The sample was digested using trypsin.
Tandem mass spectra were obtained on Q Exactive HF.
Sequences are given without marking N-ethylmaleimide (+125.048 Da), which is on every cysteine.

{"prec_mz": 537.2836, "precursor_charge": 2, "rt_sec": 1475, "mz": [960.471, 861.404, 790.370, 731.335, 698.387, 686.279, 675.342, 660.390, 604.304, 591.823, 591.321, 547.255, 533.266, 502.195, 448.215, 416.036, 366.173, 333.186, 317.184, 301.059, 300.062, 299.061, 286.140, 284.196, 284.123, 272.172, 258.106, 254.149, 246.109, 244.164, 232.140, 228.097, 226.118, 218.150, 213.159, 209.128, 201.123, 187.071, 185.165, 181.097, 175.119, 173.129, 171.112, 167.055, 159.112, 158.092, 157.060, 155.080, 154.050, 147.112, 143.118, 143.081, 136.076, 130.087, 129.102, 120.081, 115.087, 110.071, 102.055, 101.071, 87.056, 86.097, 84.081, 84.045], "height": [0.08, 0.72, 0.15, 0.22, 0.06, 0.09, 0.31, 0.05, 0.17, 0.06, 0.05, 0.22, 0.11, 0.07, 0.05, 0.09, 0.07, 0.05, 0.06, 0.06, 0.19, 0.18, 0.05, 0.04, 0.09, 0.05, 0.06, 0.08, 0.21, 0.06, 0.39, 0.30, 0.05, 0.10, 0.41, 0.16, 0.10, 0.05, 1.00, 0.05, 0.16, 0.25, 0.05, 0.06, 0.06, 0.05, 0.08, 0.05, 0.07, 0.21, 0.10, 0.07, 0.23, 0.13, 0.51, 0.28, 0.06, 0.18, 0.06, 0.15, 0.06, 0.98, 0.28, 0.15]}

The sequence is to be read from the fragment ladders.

A precursor at m/z 537.2836 with charge 2+ means a neutral mass of 1072.553 Da.

y series read C-terminus first; origin at water plus a proton (19.018):
y1 175.119: +156.101 = R
y2 232.140: +57.021 = G
y 533.266: +301.126 = a gap (could be D + W, in either order)
y 604.304: +71.038 = A
y 675.342: +71.038 = A
y 790.370: +115.028 = D
y 861.404: +71.034 = A
y 960.471: +99.067 = V
What is left from the last y ion to MH+: 113.09 = L/I

From a start of one proton (1.007), the b ions read from the N-terminal end:
b2 213.159: +212.152 = a gap (could be L/I + V, in either order)
b3 284.196: +71.037 = A

Together the steps give LVADAA[301.126 Da]GR, with each open stretch written as its mass. Read L as L or I.

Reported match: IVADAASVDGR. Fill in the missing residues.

301.126 = SVD (calculated 301.127)
Its calculated mass is 1072.551 Da, and the precursor gives 1072.553.

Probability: 99%
Interpreted peaks: 86.097 (L/I immonium) | 115.087 (int(AA-CO)) | 143.081 (int(AA)) | 143.118 (int(VA-CO)) | 158.092 (y1-NH3) | 171.112 (int(VA)) | 175.119 (y1) | 185.165 (a2) | 187.071 (int(AD)) | 213.159 (b2) | 232.140 (y2) | 258.106 (int(ADA)) | 284.196 (b3) | 286.140 (int(VAD)) | 533.266 (y5) | 604.304 (y6) | 675.342 (y7) | 790.370 (y8) | 861.404 (y9) | 960.471 (y10)